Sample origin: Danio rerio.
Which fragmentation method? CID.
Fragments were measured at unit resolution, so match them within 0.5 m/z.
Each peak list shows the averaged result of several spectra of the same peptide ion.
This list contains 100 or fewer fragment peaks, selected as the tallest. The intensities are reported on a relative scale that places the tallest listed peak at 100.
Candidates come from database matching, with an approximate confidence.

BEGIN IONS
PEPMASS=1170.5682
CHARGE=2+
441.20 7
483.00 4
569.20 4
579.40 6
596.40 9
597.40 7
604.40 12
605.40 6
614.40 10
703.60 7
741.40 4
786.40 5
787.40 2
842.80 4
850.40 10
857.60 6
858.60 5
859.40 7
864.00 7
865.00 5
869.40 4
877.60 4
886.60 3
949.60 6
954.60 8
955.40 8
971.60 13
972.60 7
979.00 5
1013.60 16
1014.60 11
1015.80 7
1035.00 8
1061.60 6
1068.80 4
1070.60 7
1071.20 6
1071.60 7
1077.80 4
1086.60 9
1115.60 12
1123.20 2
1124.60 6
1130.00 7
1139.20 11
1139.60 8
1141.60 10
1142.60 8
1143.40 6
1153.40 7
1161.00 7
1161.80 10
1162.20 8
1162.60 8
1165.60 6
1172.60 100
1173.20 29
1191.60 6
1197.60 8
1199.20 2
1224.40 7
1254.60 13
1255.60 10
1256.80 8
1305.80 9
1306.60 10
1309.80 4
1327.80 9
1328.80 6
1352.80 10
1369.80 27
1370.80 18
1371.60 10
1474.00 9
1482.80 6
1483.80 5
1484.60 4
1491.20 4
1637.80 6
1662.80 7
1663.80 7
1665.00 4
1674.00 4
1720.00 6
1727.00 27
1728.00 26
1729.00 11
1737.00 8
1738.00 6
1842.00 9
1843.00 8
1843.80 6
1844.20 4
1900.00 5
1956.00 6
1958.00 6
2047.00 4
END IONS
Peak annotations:
441.20: y3
596.40: b6-H2O
604.40: y4
605.40: y4 M+1
614.40: b6
850.40: y6
864.00: y13++
954.60: b9-NH3
971.60: b9
972.60: b9 M+1
1013.60: y7
1014.60: y7 M+1
1035.00: y16++
1070.60: y17++
1086.60: b10
1124.60: y8-NH3
1141.60: y8
1142.60: y8 M+1
1161.80: prec-H2O++
1254.60: y9
1255.60: y9 M+1
1309.80: b12-H2O
1327.80: b12
1328.80: b12 M+1
1369.80: y10
1370.80: y10 M+1
1482.80: y11
1483.80: y11 M+1
1637.80: b14
1720.00: b15-NH3
1727.00: y13
1728.00: y13 M+1
1737.00: b15
1738.00: b15 M+1
1842.00: y14
1843.00: y14 M+1
1900.00: b16
1956.00: y15
2047.00: b17
ID: VTAINDPFIDLQYM(ox)VYM(ox)FK
Confidence in the match: 99%
Theoretical neutral mass: 2339.1218 Da
Protein: Glyceraldehyde-3-phosphate dehydrogenase 2 (gapdh-2, Q5MJ86)
Position in protein: 29-47
Stretches of unproven order: V1-T2, P7-F8, F18-K19